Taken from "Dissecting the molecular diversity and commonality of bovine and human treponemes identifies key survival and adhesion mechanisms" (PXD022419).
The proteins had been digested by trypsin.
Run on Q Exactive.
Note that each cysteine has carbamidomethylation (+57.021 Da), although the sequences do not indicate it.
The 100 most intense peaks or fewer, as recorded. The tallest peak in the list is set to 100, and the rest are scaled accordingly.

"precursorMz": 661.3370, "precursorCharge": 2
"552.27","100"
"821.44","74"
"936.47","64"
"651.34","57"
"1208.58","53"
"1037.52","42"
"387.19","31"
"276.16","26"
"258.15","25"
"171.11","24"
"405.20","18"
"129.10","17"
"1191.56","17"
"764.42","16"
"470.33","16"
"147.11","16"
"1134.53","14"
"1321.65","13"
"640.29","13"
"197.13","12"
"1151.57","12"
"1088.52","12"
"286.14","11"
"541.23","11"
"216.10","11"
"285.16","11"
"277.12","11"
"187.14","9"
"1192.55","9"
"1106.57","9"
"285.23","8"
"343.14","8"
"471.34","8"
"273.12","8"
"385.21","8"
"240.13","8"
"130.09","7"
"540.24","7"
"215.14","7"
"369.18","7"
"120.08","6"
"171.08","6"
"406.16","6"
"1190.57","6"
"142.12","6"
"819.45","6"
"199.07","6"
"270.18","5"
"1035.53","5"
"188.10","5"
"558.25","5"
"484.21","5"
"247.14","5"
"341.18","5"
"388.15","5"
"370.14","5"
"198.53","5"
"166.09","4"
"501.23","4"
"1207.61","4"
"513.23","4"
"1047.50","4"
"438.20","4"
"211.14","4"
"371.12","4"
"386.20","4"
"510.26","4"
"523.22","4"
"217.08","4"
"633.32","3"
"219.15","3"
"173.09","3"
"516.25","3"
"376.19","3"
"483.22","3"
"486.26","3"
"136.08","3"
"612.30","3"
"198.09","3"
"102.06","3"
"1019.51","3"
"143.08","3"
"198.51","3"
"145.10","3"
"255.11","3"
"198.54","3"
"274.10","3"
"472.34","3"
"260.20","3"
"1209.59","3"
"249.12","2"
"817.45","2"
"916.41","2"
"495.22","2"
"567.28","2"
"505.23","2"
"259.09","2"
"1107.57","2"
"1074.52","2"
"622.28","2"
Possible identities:
* IGNTDGLVFEEK (prob. 99%)
PTMs: none
Elemental formula: C58H92N14O21
Monoisotopic mass: 1320.6561 Da
Precursor error: +2.5 ppm
Explained intensity: 77%
Cleavages seen: 11 of 11
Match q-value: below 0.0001
Neutral mass: 1320.659 Da
Fragment annotation: 147.11 y1+, 276.16 y2+, 405.20 y3+, 552.27 y4+, 651.34 y5+, 764.42 y6+, 821.44 y7+, 936.47 y8+, 1037.52 y9+, 1151.57 y10+, 1208.58 y11+, 171.11 b2+, 285.16 b3+, 386.20 b4+, 501.23 b5+, 558.25 b6+, 129.10 y1-H2O+, 130.09 y1-NH3+, 258.15 y2-H2O+, 387.19 y3-H2O+, 633.32 y5-H2O+, 1019.51 y9-H2O+, 510.26 y9-H2O++, 1134.53 y10-NH3+, 567.28 y10-H2O++, 1190.57 y11-H2O+, 1191.56 y11-NH3+, 369.18 b4-NH3+, 483.22 b5-H2O+, 484.21 b5-NH3+, 540.24 b6-H2O+, 541.23 b6-NH3+, 188.10 internal NT-CO, 198.09 internal NT-H2O, 199.07 internal TD-H2O, 216.10 internal NT, 217.08 internal TD, 219.15 internal VF-CO, 247.14 internal VF, 249.12 internal FE-CO, 255.11 internal GNT-H2O, 259.09 internal EE, 270.18 internal GLV, 273.12 internal GNT, 274.10 internal TDG, 277.12 internal FE, 286.14 internal DGL, 376.19 internal VFE, 385.21 internal DGLV, 388.15 internal GNTD, 406.16 internal FEE, 505.23 internal VFEE, 102.06 imm(E), 120.08 imm(F), 1209.59 y11+ isotope